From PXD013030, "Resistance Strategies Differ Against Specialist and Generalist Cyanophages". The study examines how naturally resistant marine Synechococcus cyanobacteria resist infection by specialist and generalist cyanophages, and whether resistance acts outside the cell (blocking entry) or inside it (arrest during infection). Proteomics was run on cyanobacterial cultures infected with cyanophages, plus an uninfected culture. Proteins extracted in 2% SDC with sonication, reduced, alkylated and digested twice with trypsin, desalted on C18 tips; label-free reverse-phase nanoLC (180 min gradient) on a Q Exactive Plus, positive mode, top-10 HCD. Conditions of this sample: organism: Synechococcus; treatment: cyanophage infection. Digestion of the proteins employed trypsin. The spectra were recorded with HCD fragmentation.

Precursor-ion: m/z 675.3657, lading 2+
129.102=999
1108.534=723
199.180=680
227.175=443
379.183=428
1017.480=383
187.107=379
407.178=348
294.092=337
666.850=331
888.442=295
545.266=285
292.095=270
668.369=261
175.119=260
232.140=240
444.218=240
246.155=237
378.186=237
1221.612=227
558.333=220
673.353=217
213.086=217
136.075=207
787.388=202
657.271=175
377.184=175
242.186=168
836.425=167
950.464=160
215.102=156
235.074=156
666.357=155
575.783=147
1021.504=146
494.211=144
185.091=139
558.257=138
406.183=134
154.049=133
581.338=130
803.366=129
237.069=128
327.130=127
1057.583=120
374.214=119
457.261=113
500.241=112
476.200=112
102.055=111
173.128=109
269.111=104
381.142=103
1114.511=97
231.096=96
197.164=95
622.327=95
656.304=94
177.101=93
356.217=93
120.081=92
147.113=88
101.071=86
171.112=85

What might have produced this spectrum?
KLSANYDAIAQR
Confidence in the match: 90%
Alternatives: none close

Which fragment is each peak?
| m/z | ion |
|---|---|
| 175.12 | y(1) +R |
| 374.21 | y(3) +AQ |
| 558.33 | y(5) +AI |
| 673.35 | y(6) +D |
| 836.43 | y(7) +Y |
| 950.46 | y(8) +N |
| 1021.50 | y(9) +A |
| 1108.53 | y(10) +S |
| 1221.61 | y(11) +L |
| 242.19 | b(2) +KL |
| 666.36 | precursor-H2O(2+) |
| 666.85 | precursor-NH3(2+) |
| 101.07 | imm Q |
| 136.08 | imm Y |

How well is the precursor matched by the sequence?
m/z calculated: 675.3622. Resulting error: +5.1 ppm.

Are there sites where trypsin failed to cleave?
The chain stayed uncut after K1, which makes 1.

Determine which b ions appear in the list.
b2.

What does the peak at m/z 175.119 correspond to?
Ion y(1) is the peak at m/z 175.119: the last residue (R), charge 1+.